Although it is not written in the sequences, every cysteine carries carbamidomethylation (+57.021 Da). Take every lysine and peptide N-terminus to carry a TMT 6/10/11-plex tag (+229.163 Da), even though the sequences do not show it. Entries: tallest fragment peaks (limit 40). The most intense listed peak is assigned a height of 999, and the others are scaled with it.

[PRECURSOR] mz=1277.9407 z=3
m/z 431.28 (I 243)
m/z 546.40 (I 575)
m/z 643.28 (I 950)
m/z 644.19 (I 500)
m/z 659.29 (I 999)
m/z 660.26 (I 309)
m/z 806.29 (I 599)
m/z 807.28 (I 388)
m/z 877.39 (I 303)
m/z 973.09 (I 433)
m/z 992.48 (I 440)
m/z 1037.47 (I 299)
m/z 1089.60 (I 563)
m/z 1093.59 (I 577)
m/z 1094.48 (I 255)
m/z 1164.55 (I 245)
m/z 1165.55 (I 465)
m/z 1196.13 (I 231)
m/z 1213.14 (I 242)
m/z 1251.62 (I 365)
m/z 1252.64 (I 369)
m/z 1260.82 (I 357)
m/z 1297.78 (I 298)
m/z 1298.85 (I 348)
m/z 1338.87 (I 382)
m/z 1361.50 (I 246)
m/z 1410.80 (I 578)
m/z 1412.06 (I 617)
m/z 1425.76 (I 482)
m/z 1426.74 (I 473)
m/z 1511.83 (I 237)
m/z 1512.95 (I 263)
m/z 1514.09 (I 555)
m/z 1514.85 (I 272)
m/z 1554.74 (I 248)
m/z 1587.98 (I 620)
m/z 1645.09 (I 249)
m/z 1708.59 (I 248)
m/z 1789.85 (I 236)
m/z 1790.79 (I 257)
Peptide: SNPDPPAEFLLTDYTAQSTESSSATDAFLQENR (0.99)
Modified residues: only the fixed ones
Molecular formula: C162[13C]4H252N41[15N]O62
Monoisotopic mass: 3830.7962 Da
Error: +1.1 ppm
Bond coverage: 18 of 32
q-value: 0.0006
Protein: ATP-dependent RNA helicase TDRD9 (PAPYR_10848, A0ABQ8U524)
Species: Paratrimastix pyriformis
Measured neutral mass: 3830.800 Da
Order not fixed by the main ion series: S1-N2, P3-D4, P5-E8, F9-L10, D13-Y14, T15-T19, Q30-R33
Peak labels:
431.28  b2
546.40  y4
643.28  b4
644.19  b4+i
659.29  y5
660.26  y5+i
806.29  y6
807.28  y6+i
877.39  y7
992.48  y8
1037.47  b8
1093.59  y9
1094.48  y9+i
1164.55  y10
1251.62  y11
1297.78  b10
1338.87  y12
1410.80  b11
1425.76  y13
1426.74  y13+i
1511.83  b12
1514.09  b27^2
1554.74  y14
1789.85  b14
1790.79  b14+i

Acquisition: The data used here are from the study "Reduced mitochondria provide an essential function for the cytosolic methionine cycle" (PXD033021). The sample was taken from Paratrimastix pyriformis. Conditions of this sample: material: cells; tmt channels: differential centrifugation subcellular fractions (LOPIT). Proteins were subjected to digestion with trypsin. The spectra come from Orbitrap Fusion, and fragmentation was by CID. MS2 resolution: low (0.5 m/z tolerance).